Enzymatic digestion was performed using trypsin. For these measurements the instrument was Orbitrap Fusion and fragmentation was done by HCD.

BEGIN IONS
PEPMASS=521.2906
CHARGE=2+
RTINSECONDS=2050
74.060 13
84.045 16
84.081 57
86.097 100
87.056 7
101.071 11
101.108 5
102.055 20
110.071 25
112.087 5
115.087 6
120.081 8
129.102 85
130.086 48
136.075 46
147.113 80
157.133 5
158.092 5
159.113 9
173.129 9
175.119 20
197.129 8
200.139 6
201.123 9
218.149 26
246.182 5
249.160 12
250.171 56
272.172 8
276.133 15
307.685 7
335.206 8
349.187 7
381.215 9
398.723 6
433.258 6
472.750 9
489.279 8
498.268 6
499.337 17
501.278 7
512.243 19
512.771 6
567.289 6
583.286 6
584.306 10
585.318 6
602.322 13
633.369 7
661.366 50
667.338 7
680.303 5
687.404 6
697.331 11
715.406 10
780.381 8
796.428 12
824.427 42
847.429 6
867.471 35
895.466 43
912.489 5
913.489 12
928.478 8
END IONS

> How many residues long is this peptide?
Length: 8 residues.

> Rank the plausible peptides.
LYRVEYAK
Estimated confidence: 98%

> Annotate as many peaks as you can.
84.045 immonium E-H2O, 84.081 immonium K-NH3, 86.097 immonium L/I, 101.108 immonium K, 102.055 immonium E, 112.087 immonium R-NH3, 129.102 y1-H2O, 130.086 y1-NH3, 136.075 immonium Y, 147.113 y1, 200.139 y2-H2O, 201.123 y2-NH3, 218.149 y2, 249.160 a2, 381.215 y3, 433.258 b3, 512.771 prec-NH3^2, 633.369 a5, 661.366 b5, 796.428 a6, 824.427 b6, 867.471 a7, 895.466 b7, 928.478 y7
Likely also present: RTTAATLM(ox)NAYSSR (3+), giving 175.119 y1, 501.278 b5, 512.243 y4, 583.286 y5, 602.322 b6, 715.406 b7